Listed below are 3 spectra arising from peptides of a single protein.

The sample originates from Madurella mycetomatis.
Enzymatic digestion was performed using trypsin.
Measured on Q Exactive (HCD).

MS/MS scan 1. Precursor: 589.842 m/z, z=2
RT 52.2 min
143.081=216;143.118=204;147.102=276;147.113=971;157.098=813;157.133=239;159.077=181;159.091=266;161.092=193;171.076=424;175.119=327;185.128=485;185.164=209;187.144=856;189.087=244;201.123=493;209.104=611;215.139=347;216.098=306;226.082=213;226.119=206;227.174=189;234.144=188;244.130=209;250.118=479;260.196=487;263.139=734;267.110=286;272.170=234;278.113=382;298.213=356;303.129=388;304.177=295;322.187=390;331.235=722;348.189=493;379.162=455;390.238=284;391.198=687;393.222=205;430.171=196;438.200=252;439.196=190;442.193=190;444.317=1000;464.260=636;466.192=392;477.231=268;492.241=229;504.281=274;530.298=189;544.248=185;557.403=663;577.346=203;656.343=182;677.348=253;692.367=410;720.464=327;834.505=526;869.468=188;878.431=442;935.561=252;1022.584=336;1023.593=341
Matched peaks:
mz,ion
147.11,y1
157.10,b2
226.12,b3-H2O
244.13,b3
260.20,y2
298.21,internal LLA
303.13,internal STN
331.24,y3
379.16,internal TNY
390.24,internal YLL
391.20,internal NYL
442.19,b5-NH3
444.32,y4
466.19,internal STNY
492.24,internal TNYL
504.28,internal NYLL
557.40,y5
720.46,y6
834.51,y7
935.56,y8
1022.58,y9
1023.59,y9 iso1
First choice: GVSTNYLLALK, confident, 99%

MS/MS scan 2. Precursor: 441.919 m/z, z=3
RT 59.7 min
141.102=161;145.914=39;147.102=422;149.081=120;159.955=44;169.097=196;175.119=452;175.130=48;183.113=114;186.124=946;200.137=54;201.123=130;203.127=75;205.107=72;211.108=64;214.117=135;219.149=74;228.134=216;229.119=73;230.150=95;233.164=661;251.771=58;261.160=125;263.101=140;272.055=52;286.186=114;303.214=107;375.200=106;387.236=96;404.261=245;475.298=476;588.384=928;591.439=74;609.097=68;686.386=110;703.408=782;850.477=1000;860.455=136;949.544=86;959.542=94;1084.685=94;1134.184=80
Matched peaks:
mz,ion
175.12,y1
186.12,internal NV-CO
200.14,internal LN-CO
201.12,internal DL-CO
214.12,internal NV
228.13,internal LN
229.12,internal DL
230.15,internal TK
233.16,a2
261.16,b2
263.10,internal FD
286.19,y2-NH3
303.21,y2
375.20,b3
387.24,y3-NH3
404.26,y3
475.30,y4
588.38,y5
686.39,y6-NH3
703.41,y6
850.48,y7
949.54,y8
First choice: FLNVFDLATKR, confident, 99%

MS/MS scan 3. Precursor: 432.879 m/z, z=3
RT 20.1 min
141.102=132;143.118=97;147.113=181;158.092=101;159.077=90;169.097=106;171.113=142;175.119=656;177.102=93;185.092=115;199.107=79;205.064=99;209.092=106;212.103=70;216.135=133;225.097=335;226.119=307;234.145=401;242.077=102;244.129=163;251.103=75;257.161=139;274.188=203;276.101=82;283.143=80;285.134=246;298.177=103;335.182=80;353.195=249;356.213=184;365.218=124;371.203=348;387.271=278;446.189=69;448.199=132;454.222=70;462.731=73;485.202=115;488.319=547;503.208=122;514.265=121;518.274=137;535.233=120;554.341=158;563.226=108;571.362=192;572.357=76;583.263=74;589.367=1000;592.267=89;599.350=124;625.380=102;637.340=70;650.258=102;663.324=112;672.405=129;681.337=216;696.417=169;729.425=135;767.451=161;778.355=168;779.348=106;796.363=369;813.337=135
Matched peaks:
mz,ion
143.12,a2
147.11,y1
171.11,b2
177.10,y3-H2O++
216.14,y2-H2O
234.15,y2
353.20,y3-H2O
371.20,y3
446.19,internal SDKD
448.20,internal YFH
454.22,y7-NH3++
462.73,y7++
518.27,y4
535.23,internal YFHS
563.23,internal DYFH
583.26,y10-H2O++
592.27,y10++
663.32,y5-H2O
681.34,y5
778.36,y6-H2O
779.35,b7
796.36,y6
First choice: LGSDKDYFHSK, confident, 99%

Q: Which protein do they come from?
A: NADPH--cytochrome P450 reductase (cprA, A0A175W4I6).

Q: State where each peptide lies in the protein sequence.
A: FLNVFDLATKR (328-338), LGSDKDYFHSK (399-409), GVSTNYLLALK (483-493).

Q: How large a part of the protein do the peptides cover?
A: Coverage: 33 of 692 residues, 5%.